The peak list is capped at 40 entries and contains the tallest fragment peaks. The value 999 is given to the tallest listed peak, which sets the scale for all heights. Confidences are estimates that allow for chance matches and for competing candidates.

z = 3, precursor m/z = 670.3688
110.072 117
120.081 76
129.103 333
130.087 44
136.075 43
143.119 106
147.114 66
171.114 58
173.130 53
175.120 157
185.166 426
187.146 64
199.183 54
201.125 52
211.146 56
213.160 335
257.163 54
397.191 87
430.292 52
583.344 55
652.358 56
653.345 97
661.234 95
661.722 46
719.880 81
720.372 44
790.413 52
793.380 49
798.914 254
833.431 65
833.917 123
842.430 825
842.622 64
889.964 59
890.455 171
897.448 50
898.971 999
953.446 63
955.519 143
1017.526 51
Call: VLLSGTSEELLANHDVRR, probable, 90%
Molecular formula: C85H145N27O29 | Bonds covered: 7 of 17 | Order not fixed by the main ion series: G5-T6, S7-D15, V16-R17
Labelled peaks: y1 = 175.120 | y3 = 430.292 | y12^2+ = 719.880 | y14^2+ = 798.914 | y15^2+ = 842.430 | y16^2+ = 898.971 | y17^2+ = 955.519 | b2 = 213.160 | b15^2+ = 790.413 | y15-H2O^2+ = 833.431 | y15-NH3^2+ = 833.917 | y16-H2O^2+ = 889.964 | y16-NH3^2+ = 890.455 | a2 = 185.166 | int. LS-CO = 173.130 | int. LS = 201.125 | imm(H) = 110.072

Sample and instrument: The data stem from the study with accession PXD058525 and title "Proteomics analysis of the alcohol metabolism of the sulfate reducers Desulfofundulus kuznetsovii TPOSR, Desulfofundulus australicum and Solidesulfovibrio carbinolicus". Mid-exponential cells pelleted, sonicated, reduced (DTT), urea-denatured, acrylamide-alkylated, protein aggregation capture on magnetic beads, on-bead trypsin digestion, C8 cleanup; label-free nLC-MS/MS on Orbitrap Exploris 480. Conditions of this sample: material: cells; genotype: wild type; treatment: electron donor: methanol; dose: 20 mM; medium: sulfate basal medium with cobalt and vitamin B12; time: mid-exponential phase. Enzyme: trypsin. Spectra were recorded on Orbitrap Exploris 480 using HCD fragmentation.